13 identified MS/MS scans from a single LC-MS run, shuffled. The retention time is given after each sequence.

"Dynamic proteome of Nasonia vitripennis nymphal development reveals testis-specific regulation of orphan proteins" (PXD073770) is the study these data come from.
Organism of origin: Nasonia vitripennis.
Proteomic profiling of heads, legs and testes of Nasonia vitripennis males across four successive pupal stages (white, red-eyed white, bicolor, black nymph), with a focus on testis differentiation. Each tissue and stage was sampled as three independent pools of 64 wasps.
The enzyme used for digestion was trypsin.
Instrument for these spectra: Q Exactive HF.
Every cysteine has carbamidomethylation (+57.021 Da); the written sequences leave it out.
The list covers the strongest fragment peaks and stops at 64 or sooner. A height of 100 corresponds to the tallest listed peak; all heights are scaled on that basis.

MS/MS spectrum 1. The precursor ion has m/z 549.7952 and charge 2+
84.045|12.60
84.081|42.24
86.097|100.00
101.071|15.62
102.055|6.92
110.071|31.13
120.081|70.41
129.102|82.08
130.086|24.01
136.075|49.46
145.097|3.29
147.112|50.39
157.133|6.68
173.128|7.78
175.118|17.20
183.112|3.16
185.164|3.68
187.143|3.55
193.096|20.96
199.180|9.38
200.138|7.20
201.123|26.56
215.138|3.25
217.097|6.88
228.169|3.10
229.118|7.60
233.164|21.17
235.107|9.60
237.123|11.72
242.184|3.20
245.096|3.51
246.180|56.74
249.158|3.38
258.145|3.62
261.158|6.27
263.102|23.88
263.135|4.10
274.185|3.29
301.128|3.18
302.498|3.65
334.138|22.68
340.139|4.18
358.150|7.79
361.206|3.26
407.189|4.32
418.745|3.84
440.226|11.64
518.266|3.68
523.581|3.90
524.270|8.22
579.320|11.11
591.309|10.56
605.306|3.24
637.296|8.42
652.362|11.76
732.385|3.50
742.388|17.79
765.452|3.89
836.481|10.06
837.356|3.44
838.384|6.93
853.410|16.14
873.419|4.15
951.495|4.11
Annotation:
147.112 y1 +K
246.180 y2 +V
361.206 y3 +D
524.270 y4 +Y
652.362 y5 +K
765.452 y6 +L
836.481 y7 +A
418.745 y7++
263.102 b2 +FD
334.138 b3 +A
853.410 b7
129.102 y1-H2O
130.086 y1-NH3
228.169 y2-H2O
235.107 a2
242.184 int LK
407.189 int KYD
84.081 imm K-NH3
86.097 imm L/I
120.081 imm F
136.075 imm Y
Best hit: FDALKYDVK [almost certain]
Elution time: 40.7 minutes

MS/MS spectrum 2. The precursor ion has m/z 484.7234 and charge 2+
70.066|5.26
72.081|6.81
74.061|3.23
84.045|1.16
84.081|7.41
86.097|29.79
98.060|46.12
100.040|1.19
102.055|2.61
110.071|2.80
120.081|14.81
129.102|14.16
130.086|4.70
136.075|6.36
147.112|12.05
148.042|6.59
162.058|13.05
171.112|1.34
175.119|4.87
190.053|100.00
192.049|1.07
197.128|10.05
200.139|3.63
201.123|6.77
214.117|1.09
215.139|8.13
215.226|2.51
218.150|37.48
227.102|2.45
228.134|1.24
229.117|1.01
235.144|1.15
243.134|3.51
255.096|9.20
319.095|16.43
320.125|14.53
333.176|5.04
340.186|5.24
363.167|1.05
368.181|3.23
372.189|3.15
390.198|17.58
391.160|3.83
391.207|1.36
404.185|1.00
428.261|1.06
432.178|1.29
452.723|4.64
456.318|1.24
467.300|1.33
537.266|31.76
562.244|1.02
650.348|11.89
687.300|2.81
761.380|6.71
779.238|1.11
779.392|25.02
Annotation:
147.112 y1 +K
218.150 y2 +A
333.176 y3 +D
390.198 y4 +G
537.266 y5 +F
650.348 y6 +I
779.392 y7 +E
190.053 b1 +[Acetyl]-M[Oxidation]
319.095 b2 +E
432.178 b3 +I
129.102 y1-H2O
130.086 y1-NH3
200.139 y2-H2O
201.123 y2-NH3
372.189 y4-H2O
761.380 y7-H2O
255.096 b2-CH4SO
368.181 b3-CH4SO
687.300 b6-CH4SO
162.058 a1
404.185 a3
452.723 precursor-CH4SO++
215.139 int EI-CO
243.134 int EI
320.125 int FGD
391.160 int FGDA
84.045 imm E-H2O
84.081 imm K-NH3
86.097 imm L/I
102.055 imm E
120.081 imm F
Best hit: [Acetyl]-M[Oxidation]EIFGDAK [almost certain]
Elution time: 62.4 minutes

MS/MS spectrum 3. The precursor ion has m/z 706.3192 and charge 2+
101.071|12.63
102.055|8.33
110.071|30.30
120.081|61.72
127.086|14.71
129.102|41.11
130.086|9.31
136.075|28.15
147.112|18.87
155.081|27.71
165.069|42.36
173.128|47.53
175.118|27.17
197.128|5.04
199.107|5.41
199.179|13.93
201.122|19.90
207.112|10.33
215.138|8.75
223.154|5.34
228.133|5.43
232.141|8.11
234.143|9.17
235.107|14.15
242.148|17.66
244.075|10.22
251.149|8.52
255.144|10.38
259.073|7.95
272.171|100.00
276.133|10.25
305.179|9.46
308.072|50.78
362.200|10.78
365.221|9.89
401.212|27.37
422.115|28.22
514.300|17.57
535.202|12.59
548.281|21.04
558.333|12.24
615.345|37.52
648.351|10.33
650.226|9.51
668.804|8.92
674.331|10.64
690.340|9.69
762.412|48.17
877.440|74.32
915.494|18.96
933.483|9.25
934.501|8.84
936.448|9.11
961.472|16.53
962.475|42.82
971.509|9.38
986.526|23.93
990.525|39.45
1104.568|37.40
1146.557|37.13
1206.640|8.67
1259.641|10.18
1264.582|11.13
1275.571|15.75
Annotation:
175.118 y1 +R
272.171 y2 +P
401.212 y3 +E
514.300 y4 +I
615.345 y5 +T
762.412 y6 +F
877.440 y7 +D
990.525 y8 +L
1104.568 y9 +N
308.072 b2 +M[Oxidation]C
422.115 b3 +N
535.202 b4 +L
650.226 b5 +D
255.144 y2-NH3
244.075 b2-CH4SO
197.128 int TI-H2O
215.138 int TI
228.133 int NL
102.055 imm E
120.081 imm F
Best hit: M[Oxidation]CNLDFTIEPR [almost certain]
Elution time: 60.9 minutes

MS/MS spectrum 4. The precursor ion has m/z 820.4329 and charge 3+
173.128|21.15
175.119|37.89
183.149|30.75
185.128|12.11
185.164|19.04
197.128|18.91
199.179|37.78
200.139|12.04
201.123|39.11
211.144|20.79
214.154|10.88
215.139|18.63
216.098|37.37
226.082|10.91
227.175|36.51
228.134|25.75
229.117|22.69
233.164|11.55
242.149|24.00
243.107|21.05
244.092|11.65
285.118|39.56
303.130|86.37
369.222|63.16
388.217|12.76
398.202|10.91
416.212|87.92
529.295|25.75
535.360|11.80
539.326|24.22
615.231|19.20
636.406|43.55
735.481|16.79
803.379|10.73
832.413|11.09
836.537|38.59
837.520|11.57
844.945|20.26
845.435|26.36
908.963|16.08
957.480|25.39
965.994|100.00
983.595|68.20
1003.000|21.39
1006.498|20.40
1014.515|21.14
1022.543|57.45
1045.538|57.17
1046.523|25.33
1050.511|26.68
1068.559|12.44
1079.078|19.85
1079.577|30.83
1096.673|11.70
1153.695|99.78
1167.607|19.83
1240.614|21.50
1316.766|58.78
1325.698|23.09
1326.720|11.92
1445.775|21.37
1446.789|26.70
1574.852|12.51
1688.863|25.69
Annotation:
535.360 y4
636.406 y5 +T
735.481 y6 +V
836.537 y7 +T
983.595 y8 +F
1096.673 y9 +L
1153.695 y10 +G
1316.766 y11 +Y
1445.775 y12 +E
1688.863 y14 +DQ
844.945 y14++
908.963 y15++ +Q
965.994 y16++ +N
1022.543 y17++ +I
1079.078 y18++ +L
303.130 b3 +SSQ
416.212 b4 +L
529.295 b5 +I
957.480 y16-NH3++
285.118 b3-H2O
398.202 b4-H2O
388.217 a4
173.128 int TV-CO
197.128 int TL-H2O
199.179 int LI-CO
200.139 int IN-CO
201.123 int TV
214.154 int QL-CO
215.139 int TL
216.098 int SQ
227.175 int LI
228.134 int IN
242.149 int QL
243.107 int NQ
244.092 int QD
1079.577 y18++ isotope
1446.789 y12 isotope
Best hit: SSQLINQDQEYGLFTVTLFKK [almost certain]
Elution time: 81.4 minutes

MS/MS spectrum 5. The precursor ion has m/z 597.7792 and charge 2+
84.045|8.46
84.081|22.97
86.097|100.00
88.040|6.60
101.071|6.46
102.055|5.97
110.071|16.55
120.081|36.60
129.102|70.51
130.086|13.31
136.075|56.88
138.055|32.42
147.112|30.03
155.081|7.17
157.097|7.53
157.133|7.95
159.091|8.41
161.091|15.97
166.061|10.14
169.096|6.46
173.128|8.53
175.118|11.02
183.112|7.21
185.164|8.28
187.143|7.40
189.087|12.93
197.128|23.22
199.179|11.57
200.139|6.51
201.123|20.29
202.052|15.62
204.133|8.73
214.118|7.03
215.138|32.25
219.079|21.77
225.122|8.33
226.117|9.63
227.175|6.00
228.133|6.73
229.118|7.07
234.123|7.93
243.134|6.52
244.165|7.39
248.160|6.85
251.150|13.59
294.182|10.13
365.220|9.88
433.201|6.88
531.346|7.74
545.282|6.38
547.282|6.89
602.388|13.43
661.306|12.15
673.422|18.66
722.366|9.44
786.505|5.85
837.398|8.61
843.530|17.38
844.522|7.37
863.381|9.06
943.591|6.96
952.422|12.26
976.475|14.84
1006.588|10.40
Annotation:
147.112 y1 +K
294.182 y2 +F
365.220 y3 +A
722.366 y6 +DEL
837.398 y7 +D
952.422 y8 +D
243.134 b2 +EL
129.102 y1-H2O
130.086 y1-NH3
225.122 b2-H2O
102.055 a1
215.138 a2
84.045 imm E-H2O
84.081 imm K-NH3
86.097 imm L/I
88.040 imm D
120.081 imm F
Best hit: ELDDDELAFK [almost certain]
Another precursor seems to contribute: TSYGLAAGIITK (2+), giving b2 189.087, y2 248.160, y5 531.346, y6 602.388, y7 673.422, y8 786.505, y9 843.530, y10 1006.588
Elution time: 57.9 minutes

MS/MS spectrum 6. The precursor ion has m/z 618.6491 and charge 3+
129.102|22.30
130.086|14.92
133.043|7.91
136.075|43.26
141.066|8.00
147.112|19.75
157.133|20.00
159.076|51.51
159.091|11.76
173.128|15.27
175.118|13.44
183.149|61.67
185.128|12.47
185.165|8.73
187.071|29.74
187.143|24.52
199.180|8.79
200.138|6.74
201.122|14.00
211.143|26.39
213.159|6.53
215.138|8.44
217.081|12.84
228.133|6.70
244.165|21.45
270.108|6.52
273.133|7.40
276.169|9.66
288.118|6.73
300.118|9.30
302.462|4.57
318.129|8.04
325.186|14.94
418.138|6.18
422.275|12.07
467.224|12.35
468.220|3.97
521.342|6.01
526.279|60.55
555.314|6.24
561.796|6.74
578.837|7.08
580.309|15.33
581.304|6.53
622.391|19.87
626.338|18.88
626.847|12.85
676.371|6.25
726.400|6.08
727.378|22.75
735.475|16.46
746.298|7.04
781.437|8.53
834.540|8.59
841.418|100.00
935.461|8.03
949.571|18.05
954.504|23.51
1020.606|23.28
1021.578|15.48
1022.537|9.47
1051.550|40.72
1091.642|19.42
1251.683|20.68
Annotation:
147.112 y1 +K
422.275 y3 +FK
521.342 y4 +V
622.391 y5 +T
735.475 y6 +L
834.540 y7 +V
949.571 y8 +D
1020.606 y9 +A
1091.642 y10 +A
1251.683 y11 +C
626.338 y11++
726.400 y13++ +TV
187.071 b2 +DA
288.118 b3 +T
129.102 y1-H2O
130.086 y1-NH3
270.108 b3-H2O
159.076 a2
300.118 int TDT-H2O
318.129 int TDT
418.138 int CAAD
133.043 imm C(cam)
Best hit: DATDTVCAADVLTVFKK [almost certain]
Another precursor seems to contribute: LAPINFLYER (2+), giving y1 175.118, b2 185.128, y3 467.224, y4 580.309, y5 727.378, y6 841.418, y7 954.504, y8 1051.550
Elution time: 77.8 minutes

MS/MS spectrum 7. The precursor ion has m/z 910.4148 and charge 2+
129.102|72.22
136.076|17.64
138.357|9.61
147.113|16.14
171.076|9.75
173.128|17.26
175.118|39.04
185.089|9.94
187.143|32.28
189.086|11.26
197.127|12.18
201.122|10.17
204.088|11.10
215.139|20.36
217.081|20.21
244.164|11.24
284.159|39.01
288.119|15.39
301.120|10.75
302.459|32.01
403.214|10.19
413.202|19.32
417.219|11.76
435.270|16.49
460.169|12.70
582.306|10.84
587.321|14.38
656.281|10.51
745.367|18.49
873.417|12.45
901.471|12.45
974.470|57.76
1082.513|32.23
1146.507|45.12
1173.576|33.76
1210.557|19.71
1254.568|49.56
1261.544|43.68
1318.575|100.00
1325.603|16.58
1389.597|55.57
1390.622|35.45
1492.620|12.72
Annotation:
175.118 y1 +R
435.270 y3 +FL
582.306 y4 +M[Oxidation]
745.367 y5 +Y
873.417 y6 +Q
974.470 y7 +T
1146.507 y9 +GD
1261.544 y10 +D
1318.575 y11 +G
1389.597 y12 +A
215.139 b2 +LT
1254.568 y11-CH4SO
1325.603 y12-CH4SO
197.127 b2-H2O
284.159 b3-H2O
413.202 b4-H2O
656.281 b7-H2O
187.143 a2
171.076 int TS-H2O
189.086 int TS
217.081 int SE
288.119 int SEA
136.076 imm Y
Best hit: LTSEAGDGDTQYM[Oxidation]FLR [almost certain]
Elution time: 57.4 minutes

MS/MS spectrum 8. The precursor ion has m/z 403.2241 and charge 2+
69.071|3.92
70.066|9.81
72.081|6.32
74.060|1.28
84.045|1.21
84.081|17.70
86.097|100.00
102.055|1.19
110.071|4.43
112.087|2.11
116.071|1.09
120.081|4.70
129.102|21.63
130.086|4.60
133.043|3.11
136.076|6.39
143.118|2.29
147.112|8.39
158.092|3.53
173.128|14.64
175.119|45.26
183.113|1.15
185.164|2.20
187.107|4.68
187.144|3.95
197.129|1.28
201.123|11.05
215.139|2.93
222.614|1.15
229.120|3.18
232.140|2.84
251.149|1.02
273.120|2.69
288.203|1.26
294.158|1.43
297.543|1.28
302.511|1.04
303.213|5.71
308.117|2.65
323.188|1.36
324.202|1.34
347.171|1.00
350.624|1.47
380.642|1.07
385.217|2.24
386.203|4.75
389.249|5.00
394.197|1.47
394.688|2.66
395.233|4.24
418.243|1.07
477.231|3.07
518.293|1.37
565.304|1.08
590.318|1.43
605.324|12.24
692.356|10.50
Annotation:
175.119 y1 +R
288.203 y2 +L
389.249 y3 +T
518.293 y4 +E
605.324 y5 +S
692.356 y6 +S
201.123 b2 +IS
158.092 y1-NH3
294.158 y5-H2O++
183.113 b2-H2O
173.128 a2
187.144 int TL-CO
197.129 int TL-H2O
215.139 int TL
74.060 imm T
84.045 imm E-H2O
86.097 imm L/I
102.055 imm E
112.087 imm R-NH3
Best hit: ISSETLR [almost certain]
Elution time: 19.4 minutes

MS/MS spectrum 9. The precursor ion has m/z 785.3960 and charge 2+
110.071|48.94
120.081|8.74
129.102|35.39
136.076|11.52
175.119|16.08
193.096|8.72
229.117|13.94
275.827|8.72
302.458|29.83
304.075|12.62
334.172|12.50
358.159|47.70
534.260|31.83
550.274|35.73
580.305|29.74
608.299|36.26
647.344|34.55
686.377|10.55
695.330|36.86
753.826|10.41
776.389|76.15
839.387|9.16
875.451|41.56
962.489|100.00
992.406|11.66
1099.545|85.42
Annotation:
175.119 y1 +R
534.260 y6
647.344 y7 +L
776.389 y8 +E
875.451 y9 +V
962.489 y10 +S
1099.545 y11 +H
550.274 y11++
229.117 b2 +LD
358.159 b3 +E
608.299 b5 +IH
695.330 b6 +S
580.305 a5
110.071 imm H
Best hit: LDEIHSVELAGGSSR [almost certain]
Elution time: 41.9 minutes

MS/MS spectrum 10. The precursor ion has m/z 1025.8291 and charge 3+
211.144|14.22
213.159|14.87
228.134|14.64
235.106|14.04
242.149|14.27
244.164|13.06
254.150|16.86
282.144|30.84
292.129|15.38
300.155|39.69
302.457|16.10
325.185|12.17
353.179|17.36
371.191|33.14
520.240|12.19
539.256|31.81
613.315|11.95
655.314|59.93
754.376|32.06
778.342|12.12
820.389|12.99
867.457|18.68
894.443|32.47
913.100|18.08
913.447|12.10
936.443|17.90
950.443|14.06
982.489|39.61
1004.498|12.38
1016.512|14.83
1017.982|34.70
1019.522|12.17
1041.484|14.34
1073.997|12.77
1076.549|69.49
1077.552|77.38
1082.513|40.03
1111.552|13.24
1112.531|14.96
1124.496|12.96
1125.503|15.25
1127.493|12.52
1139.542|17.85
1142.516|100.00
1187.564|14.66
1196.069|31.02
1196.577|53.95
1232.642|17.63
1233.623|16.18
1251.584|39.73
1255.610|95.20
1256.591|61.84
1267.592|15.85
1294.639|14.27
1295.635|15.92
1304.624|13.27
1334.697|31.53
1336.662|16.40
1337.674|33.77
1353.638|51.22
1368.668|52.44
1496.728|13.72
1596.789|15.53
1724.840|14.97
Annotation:
655.314 y5
754.376 y6 +V
867.457 y7 +L
982.489 y8 +D
1142.516 y9 +C
1255.610 y10 +I
1368.668 y11 +I
1496.728 y12 +Q
1724.840 y14 +NN
936.443 y15++ +F
1017.982 y16++ +Y
1082.513 y17++ +E
1196.069 y19++ +NI
300.155 b3 +EGI
371.191 b4 +A
1041.484 b9
1124.496 y9-H2O
1125.503 y9-NH3
1073.997 y17-NH3++
1187.564 y19-NH3++
1251.584 y20-NH3++
282.144 b3-H2O
353.179 b4-H2O
539.256 b5-H2O
894.443 b8-H2O
213.159 int LV
228.134 int NI
242.149 int QI
520.240 int NIEY
1196.577 y19++ isotope
Best hit: EGIAWQNIEYFNNQIICDLVEQNHK [almost certain]
Elution time: 87.8 minutes

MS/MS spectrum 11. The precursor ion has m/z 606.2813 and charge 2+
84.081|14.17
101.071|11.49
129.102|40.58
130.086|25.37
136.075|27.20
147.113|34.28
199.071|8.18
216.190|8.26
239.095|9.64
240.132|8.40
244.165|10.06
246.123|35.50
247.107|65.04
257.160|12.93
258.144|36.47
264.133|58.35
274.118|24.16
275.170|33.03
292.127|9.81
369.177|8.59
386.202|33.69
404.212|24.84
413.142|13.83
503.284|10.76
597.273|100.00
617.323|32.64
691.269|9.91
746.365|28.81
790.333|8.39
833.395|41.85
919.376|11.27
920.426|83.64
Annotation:
147.113 y1 +K
275.170 y2 +Q
404.212 y3 +E
503.284 y4 +V
617.323 y5 +N
746.365 y6 +E
833.395 y7 +S
920.426 y8 +S
292.127 b2 +QY
129.102 y1-H2O
130.086 y1-NH3
257.160 y2-H2O
258.144 y2-NH3
386.202 y3-H2O
274.118 b2-H2O
691.269 b6-H2O
790.333 b7-H2O
919.376 b8-H2O
101.071 a1
264.133 a2
597.273 precursor-H2O++
84.081 imm K-NH3
136.075 imm Y
Best hit: QYSSENVEQK [almost certain]
Elution time: 14.7 minutes

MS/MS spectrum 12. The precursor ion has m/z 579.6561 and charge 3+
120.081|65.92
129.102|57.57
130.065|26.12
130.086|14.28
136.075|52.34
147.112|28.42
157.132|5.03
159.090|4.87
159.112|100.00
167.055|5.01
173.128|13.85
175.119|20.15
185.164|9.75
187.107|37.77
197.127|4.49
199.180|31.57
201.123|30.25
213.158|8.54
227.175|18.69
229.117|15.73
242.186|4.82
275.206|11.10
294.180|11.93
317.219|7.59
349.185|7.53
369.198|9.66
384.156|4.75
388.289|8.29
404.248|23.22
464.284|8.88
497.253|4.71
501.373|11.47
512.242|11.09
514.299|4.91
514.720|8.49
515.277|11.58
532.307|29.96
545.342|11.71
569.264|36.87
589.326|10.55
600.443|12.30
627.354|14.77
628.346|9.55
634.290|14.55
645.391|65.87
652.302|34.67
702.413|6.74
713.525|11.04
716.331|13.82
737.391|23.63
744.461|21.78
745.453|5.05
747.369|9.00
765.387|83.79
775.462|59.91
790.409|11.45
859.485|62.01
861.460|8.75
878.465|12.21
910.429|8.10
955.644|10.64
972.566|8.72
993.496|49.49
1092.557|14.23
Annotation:
147.112 y1 +K
317.219 y3 +GL
159.112 y3++
404.248 y4 +S
532.307 y5 +Q
645.391 y6 +I
744.461 y7 +V
859.485 y8 +D
972.566 y9 +L
652.302 b6
765.387 b7 +L
878.465 b8 +L
993.496 b9 +D
497.253 b9++
1092.557 b10 +V
129.102 y1-H2O
130.086 y1-NH3
242.186 y2-H2O
514.299 y5-H2O
515.277 y5-NH3
634.290 b6-H2O
747.369 b7-H2O
737.391 a7
173.128 int SL-CO
185.164 int VI-CO
199.180 int LL-CO
201.123 int SL
213.158 int VI
227.175 int LL
229.117 int LD
136.075 imm Y
Best hit: TRYGSSLLDVIQSGLK [almost certain]
Elution time: 78.2 minutes

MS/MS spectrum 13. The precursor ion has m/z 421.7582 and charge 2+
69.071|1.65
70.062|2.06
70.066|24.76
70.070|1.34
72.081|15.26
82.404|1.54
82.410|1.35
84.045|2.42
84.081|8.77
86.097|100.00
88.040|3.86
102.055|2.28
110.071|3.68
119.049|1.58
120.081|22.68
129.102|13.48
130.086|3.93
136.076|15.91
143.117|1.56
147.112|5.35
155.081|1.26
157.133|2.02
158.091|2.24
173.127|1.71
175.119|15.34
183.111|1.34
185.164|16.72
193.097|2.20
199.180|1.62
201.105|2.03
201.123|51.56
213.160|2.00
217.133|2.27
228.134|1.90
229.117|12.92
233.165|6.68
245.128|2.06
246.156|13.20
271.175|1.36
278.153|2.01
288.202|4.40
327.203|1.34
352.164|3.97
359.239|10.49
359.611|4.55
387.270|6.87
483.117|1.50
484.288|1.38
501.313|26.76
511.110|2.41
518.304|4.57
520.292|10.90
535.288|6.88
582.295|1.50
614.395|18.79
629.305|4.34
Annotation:
175.119 y1 +R
288.202 y2 +L
387.270 y3 +V
501.313 y4 +N
614.395 y5 +I
229.117 b2 +DL
158.091 y1-NH3
271.175 y2-NH3
484.288 y4-NH3
88.040 a1
201.123 a2
185.164 int VL-CO
213.160 int VL
228.134 int IN
327.203 int INV
72.081 imm V
86.097 imm L/I
Best hit: DLINVLR [almost certain]
Elution time: 67.7 minutes